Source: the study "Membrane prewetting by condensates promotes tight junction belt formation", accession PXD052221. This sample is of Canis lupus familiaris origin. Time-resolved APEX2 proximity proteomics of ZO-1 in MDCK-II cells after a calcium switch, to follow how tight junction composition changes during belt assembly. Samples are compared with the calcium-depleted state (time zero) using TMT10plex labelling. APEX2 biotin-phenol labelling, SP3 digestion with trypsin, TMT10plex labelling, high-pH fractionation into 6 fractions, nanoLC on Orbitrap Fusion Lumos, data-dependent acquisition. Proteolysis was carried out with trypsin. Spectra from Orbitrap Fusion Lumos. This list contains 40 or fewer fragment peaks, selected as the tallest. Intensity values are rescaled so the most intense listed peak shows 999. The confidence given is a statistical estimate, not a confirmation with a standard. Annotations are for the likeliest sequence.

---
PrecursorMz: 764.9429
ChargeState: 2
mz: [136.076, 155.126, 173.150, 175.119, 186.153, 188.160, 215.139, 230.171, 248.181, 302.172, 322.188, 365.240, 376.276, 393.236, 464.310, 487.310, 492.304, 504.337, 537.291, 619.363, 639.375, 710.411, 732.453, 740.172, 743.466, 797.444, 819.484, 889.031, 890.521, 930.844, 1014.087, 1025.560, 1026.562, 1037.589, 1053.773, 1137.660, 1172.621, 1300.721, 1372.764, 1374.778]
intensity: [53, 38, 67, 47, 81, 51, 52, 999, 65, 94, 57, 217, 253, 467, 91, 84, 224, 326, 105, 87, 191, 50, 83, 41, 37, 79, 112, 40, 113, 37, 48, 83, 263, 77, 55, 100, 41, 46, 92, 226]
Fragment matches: y1 +K[TMT6plex] (376.276), y2 +Q (504.337), y3 +D (619.363), y4 +L (732.453), y5 +S (819.484), y6 +A (890.521), y7 +F (1037.589), b1 +[TMT6plex]-Y (393.236), b2 +V (492.304), b3 +F (639.375), b4 +A (710.411), b5 +S (797.444), b7 +LD (1025.560), y2-NH3 (487.310), a1 (365.240), a2 (464.310), imm Y (136.076), whole tag (230.171)
Suggested sequence: [TMT6plex]-YVFASLDQK[TMT6plex]
Match confidence: 0.99
Calculated monoisotopic mass: 1527.8703 Da | Matched intensity: 68% | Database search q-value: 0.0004